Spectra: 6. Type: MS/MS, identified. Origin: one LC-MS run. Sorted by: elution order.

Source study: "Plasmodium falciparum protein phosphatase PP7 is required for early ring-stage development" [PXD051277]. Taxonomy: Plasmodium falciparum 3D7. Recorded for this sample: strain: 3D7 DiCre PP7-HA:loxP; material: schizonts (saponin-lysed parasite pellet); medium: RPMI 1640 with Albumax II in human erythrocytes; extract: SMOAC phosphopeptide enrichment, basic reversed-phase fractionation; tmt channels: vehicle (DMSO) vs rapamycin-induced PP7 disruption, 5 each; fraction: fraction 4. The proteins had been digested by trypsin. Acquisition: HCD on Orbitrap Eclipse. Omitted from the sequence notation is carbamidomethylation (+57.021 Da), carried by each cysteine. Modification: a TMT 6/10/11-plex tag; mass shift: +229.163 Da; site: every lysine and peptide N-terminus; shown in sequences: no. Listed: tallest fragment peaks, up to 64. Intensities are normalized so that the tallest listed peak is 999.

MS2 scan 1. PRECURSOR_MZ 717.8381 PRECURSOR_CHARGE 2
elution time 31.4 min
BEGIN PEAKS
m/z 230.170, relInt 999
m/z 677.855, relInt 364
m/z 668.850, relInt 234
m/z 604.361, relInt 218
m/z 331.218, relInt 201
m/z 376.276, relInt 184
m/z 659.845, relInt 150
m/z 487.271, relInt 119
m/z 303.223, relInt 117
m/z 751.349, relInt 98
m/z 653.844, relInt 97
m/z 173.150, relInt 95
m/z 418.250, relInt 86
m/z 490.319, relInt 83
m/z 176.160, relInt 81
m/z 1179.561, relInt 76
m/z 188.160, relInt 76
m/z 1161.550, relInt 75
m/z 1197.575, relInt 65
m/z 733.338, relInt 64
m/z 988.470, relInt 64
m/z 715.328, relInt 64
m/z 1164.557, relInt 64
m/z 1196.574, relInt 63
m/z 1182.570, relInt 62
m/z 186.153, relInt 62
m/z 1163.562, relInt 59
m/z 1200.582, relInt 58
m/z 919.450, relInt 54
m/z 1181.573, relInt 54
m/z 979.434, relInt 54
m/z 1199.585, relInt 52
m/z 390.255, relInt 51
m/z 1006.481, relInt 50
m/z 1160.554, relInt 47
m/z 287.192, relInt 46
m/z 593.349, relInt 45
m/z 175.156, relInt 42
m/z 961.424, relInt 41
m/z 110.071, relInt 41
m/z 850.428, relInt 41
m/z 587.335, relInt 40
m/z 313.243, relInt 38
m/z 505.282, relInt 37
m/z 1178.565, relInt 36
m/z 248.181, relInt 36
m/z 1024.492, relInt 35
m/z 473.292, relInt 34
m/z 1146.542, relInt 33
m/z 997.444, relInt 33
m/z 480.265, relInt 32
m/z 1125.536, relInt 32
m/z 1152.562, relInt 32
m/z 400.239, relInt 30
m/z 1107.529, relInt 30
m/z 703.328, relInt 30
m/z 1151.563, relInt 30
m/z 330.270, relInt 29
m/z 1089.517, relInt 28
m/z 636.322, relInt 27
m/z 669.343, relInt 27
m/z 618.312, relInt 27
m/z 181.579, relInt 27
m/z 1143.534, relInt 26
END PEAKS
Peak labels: 376.276 -> y(1)+ +K | 490.319 -> y(2)+ +N | 604.361 -> y(3)+ +N | 850.428 -> y(5)+ +MD | 331.218 -> b(1)+ +T | 418.250 -> b(2)+ +S | 473.292 -> y(2)-NH3+ | 587.335 -> y(3)-NH3+ | 919.450 -> y(6)-H3PO4+ | 1006.481 -> y(7)-H3PO4+ | 400.239 -> b(2)-H2O+ | 487.271 -> b(3)-H3PO4+ | 618.312 -> b(4)-H3PO4+ | 733.338 -> b(5)-H3PO4+ | 961.424 -> b(7)-H3PO4+ | 303.223 -> a(1)+ | 390.255 -> a(2)+ | 668.850 -> parent-H3PO4++ | 230.170 -> cleaved tag
Candidate sequences:
#1 TSS[Phospho]MDNNK - near certain, 98%
Calculated mass: 1433.6627 Da
Precursor error: -0.8 ppm
Cleavages seen: 6 of 7
Protein: CRAL/TRIO domain-containing protein, putative (PF3D7_0626400, C6KTA0)

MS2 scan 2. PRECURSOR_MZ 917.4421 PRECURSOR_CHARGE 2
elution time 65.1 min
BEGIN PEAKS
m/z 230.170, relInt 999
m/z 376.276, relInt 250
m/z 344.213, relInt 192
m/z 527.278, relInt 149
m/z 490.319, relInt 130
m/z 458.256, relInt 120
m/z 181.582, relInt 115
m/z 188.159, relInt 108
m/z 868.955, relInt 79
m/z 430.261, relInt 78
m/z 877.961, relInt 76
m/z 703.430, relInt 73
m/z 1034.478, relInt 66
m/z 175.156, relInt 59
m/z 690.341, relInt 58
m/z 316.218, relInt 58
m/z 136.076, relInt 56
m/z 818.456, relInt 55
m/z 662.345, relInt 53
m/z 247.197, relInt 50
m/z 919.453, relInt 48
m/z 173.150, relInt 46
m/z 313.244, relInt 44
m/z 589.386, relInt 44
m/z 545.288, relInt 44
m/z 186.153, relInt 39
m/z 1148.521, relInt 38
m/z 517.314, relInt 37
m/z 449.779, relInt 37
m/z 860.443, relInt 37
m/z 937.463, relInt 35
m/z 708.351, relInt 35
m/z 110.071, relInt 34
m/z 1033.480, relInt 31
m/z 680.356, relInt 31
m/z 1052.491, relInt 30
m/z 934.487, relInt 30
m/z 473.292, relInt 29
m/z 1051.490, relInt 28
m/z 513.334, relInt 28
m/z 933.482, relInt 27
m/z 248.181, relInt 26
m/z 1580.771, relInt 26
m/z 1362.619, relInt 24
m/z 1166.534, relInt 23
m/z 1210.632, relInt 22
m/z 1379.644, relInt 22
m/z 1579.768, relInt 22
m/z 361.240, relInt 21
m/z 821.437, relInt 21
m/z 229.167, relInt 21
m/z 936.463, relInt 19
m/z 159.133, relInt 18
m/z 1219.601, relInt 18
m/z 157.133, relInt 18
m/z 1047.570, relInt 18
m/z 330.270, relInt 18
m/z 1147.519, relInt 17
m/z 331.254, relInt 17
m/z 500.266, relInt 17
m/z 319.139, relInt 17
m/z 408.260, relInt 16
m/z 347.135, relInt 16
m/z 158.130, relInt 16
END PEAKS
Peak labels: 376.276 -> y(1)+ +K | 490.319 -> y(2)+ +N | 589.386 -> y(3)+ +V | 703.430 -> y(4)+ +N | 818.456 -> y(5)+ +D | 933.482 -> y(6)+ +D | 344.213 -> b(1)+ +N | 458.256 -> b(2)+ +N | 473.292 -> y(2)-NH3+ | 527.278 -> b(3)-H3PO4+ | 690.341 -> b(4)-H3PO4+ | 1033.480 -> b(7)-H3PO4+ | 1147.519 -> b(8)-H3PO4+ | 316.218 -> a(1)+ | 430.261 -> a(2)+ | 136.076 -> immonium Y | 230.170 -> cleaved tag | 934.487 -> y(6)+ M+1
Candidate sequences:
#1 NNS[Phospho]YLDDNVNK - near certain, 99%
Calculated mass: 1832.8712 Da
Precursor error: -0.8 ppm
Cleavages seen: 8 of 10

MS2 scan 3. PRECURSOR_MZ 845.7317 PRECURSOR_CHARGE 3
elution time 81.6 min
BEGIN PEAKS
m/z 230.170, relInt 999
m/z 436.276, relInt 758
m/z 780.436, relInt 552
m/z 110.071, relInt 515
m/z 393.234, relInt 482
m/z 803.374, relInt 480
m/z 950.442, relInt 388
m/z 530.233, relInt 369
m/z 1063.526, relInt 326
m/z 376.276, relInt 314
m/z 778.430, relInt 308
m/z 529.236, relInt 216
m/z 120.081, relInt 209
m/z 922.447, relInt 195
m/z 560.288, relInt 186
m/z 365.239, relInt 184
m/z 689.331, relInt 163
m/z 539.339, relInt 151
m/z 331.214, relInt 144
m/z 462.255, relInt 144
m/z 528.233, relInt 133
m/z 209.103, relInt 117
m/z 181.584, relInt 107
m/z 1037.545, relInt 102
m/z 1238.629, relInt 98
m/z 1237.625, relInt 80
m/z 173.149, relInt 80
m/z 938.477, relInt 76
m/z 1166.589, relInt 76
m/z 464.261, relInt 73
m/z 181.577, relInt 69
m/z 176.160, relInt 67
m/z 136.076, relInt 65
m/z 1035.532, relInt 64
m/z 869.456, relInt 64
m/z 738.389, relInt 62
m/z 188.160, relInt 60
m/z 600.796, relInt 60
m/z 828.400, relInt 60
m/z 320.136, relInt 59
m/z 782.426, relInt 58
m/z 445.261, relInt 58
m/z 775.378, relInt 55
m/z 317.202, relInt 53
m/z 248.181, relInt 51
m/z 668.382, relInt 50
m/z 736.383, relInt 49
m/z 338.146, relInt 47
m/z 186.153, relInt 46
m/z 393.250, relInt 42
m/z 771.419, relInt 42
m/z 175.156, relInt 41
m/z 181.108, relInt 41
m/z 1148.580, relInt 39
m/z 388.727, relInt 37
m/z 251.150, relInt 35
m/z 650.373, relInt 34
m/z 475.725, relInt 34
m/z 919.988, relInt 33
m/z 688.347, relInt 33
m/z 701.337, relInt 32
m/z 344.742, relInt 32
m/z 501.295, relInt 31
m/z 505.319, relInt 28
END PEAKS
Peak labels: 376.276 -> y(1)+ +K | 539.339 -> y(2)+ +Y | 668.382 -> y(3)+ +E | 782.426 -> y(4)+ +N | 869.456 -> y(5)+ +S | 317.202 -> b(1)+ +S | 445.261 -> b(2)+ +Q | 560.288 -> b(3)+ +D | 689.331 -> b(4)+ +E | 803.374 -> b(5)+ +N | 950.442 -> b(6)+ +F | 1063.526 -> b(7)+ +L | 600.796 -> b(8)++ +H | 650.373 -> y(3)-H2O+ | 938.477 -> y(6)-H3PO4+ | 1037.545 -> y(7)-H3PO4+ | 1166.589 -> y(8)-H3PO4+ | 1237.625 -> y(9)-H3PO4+ | 828.400 -> b(13)-H3PO4++ | 775.378 -> a(5)+ | 922.447 -> a(6)+ | 1035.532 -> a(7)+ | 320.136 -> int HAE-H2O | 338.146 -> int HAE | 110.071 -> immonium H | 120.081 -> immonium F | 136.076 -> immonium Y | 230.170 -> cleaved tag | 1238.629 -> y(9)-H3PO4+ M+1
Candidate sequences:
#1 SQDENFLHAEVS[Phospho]SNEYK - very likely, 95%
Calculated mass: 2534.1732 Da
Precursor error: +0.0 ppm
Cleavages seen: 13 of 16
Protein: Asparagine-rich antigen (PF3D7_0817300, Q8IB09)

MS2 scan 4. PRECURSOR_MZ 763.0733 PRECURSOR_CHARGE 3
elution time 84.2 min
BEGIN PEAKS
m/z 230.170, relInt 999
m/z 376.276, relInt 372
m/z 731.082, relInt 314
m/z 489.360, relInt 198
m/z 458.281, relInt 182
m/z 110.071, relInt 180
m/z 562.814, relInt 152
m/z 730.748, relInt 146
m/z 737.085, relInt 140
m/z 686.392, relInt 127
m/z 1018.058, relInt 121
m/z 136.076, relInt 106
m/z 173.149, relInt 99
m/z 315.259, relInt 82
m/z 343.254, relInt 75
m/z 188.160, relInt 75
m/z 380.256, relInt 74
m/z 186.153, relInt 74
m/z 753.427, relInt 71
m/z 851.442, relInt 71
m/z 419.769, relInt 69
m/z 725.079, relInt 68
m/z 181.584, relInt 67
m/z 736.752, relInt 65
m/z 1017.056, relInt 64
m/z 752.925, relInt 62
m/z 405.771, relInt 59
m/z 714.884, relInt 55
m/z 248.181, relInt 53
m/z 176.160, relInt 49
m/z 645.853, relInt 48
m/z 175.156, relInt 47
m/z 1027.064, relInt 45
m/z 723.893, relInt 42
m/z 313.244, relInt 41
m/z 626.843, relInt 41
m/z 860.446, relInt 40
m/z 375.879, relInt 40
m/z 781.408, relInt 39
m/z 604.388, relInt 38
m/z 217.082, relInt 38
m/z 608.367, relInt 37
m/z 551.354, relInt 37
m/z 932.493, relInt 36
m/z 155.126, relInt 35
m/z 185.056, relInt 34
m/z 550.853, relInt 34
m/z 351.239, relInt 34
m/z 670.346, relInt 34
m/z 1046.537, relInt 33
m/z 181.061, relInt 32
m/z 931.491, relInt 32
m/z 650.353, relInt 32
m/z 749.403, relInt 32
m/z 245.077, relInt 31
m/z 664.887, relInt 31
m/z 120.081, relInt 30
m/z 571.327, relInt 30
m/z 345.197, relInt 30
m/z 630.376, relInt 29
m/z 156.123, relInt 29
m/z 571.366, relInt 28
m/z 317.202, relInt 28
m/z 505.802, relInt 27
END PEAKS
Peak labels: 376.276 -> y(1)+ +K | 489.360 -> y(2)+ +L | 604.388 -> y(3)+ +D | 343.254 -> b(1)+ +I | 458.281 -> b(2)+ +D | 571.366 -> b(3)+ +I | 686.392 -> b(4)+ +D | 931.491 -> y(6)-H3PO4+ | 315.259 -> a(1)+ | 230.170 -> cleaved tag | 932.493 -> y(6)-H3PO4+ M+1
Candidate sequences:
#1 IDIDTKNS[Phospho]EEDLK - very likely, 85%
#2 IDIDT[Phospho]KNSEEDLK - long shot, 10%
Same sequence; the site is what is uncertain.
Calculated mass: 2286.1965 Da
Precursor error: +0.7 ppm
Cleavages seen: 7 of 12
Protein: Serine/threonine protein kinase, putative (PF3D7_1356800, Q8IDD4)

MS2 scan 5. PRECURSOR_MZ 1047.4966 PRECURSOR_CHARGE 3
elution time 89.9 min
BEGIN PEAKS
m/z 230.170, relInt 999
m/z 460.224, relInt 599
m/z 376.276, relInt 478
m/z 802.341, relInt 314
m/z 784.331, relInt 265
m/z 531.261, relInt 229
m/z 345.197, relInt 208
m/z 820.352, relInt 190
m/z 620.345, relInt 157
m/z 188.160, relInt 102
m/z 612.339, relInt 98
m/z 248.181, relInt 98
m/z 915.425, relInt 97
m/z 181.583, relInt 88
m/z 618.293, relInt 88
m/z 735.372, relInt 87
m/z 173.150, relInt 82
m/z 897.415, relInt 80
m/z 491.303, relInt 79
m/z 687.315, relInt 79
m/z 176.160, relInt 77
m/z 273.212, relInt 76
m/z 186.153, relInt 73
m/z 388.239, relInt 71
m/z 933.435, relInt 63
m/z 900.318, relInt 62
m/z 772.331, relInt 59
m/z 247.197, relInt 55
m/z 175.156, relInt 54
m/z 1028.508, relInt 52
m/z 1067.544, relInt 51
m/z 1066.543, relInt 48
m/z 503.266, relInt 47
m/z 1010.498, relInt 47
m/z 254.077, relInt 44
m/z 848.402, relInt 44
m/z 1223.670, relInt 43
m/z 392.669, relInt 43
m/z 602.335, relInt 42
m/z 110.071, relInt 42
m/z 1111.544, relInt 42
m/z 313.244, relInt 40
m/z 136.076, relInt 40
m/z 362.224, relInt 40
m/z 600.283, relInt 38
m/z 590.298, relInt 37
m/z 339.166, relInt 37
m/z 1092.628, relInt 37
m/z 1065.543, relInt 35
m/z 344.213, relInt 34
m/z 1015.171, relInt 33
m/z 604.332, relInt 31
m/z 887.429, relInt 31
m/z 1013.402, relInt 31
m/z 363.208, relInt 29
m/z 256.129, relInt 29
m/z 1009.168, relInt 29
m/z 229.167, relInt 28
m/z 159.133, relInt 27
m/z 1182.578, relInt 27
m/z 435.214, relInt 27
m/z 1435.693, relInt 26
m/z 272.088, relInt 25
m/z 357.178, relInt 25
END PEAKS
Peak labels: 376.276 -> y(1)+ +K | 491.303 -> y(2)+ +D | 620.345 -> y(3)+ +E | 735.372 -> y(4)+ +D | 1092.628 -> y(5)+ +K | 1223.670 -> y(6)+ +M | 612.339 -> y(6)++ | 345.197 -> b(1)+ +D | 460.224 -> b(2)+ +D | 531.261 -> b(3)+ +A | 618.293 -> b(4)+ +S | 900.318 -> b(6)+ +S[Phospho]D | 1013.402 -> b(7)+ +I | 602.335 -> y(3)-H2O+ | 600.283 -> b(4)-H2O+ | 687.315 -> b(5)-H3PO4+ | 802.341 -> b(6)-H3PO4+ | 915.425 -> b(7)-H3PO4+ | 1028.508 -> b(8)-H3PO4+ | 503.266 -> a(3)+ | 590.298 -> a(4)+ | 604.332 -> int DMK | 230.170 -> cleaved tag
Candidate sequences:
#1 DDASS[Phospho]DILTATTSTNDMKDEDK - very likely, 85%
Calculated mass: 3139.4724 Da
Precursor error: -1.4 ppm
Cleavages seen: 12 of 21
Protein: protein-serine/threonine phosphatase (PF3D7_1138500, Q8IHY0)

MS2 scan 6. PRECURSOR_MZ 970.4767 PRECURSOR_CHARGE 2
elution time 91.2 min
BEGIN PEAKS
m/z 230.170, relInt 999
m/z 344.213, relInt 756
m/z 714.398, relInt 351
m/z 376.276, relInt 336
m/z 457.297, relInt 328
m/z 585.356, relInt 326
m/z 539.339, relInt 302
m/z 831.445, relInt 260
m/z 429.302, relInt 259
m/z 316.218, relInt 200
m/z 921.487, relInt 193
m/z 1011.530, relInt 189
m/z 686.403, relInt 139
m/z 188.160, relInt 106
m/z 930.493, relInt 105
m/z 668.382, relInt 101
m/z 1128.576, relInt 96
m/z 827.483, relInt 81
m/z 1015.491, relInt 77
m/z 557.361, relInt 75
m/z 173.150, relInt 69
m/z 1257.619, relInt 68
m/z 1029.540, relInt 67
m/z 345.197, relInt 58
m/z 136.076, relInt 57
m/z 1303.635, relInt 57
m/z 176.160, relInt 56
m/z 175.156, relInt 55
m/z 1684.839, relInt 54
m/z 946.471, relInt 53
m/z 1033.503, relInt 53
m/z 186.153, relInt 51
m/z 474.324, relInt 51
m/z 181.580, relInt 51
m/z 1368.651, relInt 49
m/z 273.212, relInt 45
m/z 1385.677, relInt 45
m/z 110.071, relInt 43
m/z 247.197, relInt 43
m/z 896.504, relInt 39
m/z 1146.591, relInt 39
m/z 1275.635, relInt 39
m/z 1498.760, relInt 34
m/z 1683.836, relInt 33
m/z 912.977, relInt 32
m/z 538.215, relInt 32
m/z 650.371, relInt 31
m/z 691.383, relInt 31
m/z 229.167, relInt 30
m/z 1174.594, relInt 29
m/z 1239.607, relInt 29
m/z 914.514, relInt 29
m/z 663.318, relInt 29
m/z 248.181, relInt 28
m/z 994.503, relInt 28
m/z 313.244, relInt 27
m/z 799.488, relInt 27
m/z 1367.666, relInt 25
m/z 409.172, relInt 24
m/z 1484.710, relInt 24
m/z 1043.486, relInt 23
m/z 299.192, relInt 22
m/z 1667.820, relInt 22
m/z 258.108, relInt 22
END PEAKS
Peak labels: 376.276 -> y(1)+ +K | 539.339 -> y(2)+ +Y | 668.382 -> y(3)+ +E | 831.445 -> y(4)+ +Y | 946.471 -> y(5)+ +D | 344.213 -> b(1)+ +N | 457.297 -> b(2)+ +I | 585.356 -> b(3)+ +Q | 714.398 -> b(4)+ +E | 827.483 -> b(5)+ +I | 650.371 -> y(3)-H2O+ | 1015.491 -> y(6)-H3PO4+ | 1128.576 -> y(7)-H3PO4+ | 1257.619 -> y(8)-H3PO4+ | 1385.677 -> y(9)-H3PO4+ | 1498.760 -> y(10)-H3PO4+ | 896.504 -> b(6)-H3PO4+ | 1011.530 -> b(7)-H3PO4+ | 1174.594 -> b(8)-H3PO4+ | 1303.635 -> b(9)-H3PO4+ | 316.218 -> a(1)+ | 429.302 -> a(2)+ | 557.361 -> a(3)+ | 686.403 -> a(4)+ | 799.488 -> a(5)+ | 921.487 -> parent-H3PO4++ | 258.108 -> int QE | 136.076 -> immonium Y | 230.170 -> cleaved tag
Candidate sequences:
#1 NIQEIS[Phospho]DYEYK - near certain, 99%
Calculated mass: 1938.9382 Da
Precursor error: +0.3 ppm
Cleavages seen: 10 of 10
Protein: C2 domain-containing protein (PF3D7_1243900, Q8I4Z1)